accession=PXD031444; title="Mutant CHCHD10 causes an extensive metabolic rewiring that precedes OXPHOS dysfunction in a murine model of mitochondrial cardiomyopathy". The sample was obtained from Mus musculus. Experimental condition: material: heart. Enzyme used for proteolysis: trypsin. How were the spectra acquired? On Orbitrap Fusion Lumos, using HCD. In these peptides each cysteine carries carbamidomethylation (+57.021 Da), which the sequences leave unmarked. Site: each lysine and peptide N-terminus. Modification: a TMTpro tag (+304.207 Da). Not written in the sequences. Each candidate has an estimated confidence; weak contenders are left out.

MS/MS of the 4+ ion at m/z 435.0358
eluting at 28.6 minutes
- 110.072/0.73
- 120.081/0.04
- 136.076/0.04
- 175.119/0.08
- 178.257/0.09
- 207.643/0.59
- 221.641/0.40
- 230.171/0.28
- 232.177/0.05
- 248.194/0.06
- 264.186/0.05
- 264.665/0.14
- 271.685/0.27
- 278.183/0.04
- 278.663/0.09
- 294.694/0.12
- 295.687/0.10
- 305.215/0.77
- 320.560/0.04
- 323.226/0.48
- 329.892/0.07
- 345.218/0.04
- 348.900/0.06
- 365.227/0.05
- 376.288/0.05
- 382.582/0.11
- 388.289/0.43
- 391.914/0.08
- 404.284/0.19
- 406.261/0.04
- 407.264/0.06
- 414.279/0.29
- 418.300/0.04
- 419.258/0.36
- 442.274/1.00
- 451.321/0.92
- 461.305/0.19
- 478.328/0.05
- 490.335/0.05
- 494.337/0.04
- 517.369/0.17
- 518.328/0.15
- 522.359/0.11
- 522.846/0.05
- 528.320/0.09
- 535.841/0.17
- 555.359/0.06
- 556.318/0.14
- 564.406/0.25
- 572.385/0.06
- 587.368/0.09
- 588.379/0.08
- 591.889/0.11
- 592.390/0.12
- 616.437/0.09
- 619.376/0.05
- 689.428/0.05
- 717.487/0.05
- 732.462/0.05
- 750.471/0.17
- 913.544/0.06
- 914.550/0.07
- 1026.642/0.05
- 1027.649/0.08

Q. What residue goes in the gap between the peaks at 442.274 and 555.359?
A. The gap is 113.085, which matches leucine or isoleucine (L/I), residue mass 113.084.

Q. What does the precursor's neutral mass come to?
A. It comes to 1736.114 Da, via (m/z − 1.00728) × 4.

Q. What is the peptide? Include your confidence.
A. HLKGELK
How sure: 99%

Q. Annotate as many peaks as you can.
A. 451.321 [y1]; 564.406 [y2]; 750.471 [y4]; 591.889 [y5++]; 442.274 [b1]; 221.641 [b1++]; 555.359 [b2]; 278.183 [b2++]; 494.337 [b3++]; 329.892 [b3+++]; 522.846 [b4++]; 348.900 [b4+++]; 587.368 [b5++]; 391.914 [b5+++]; 732.462 [y4-H2O]; 1027.649 [b4-NH3]; 414.279 [a1]; 490.335 [internal KG]; 619.376 [internal KGE]; 110.072 [immonium H]; 305.215 [whole tag]; 592.390 [y5++ M+1]

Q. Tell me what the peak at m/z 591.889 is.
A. It is y5++ at m/z 591.889: the last 5 residues (KGELK), charge 2+.

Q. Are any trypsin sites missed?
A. Number missed: 1, directly after K3.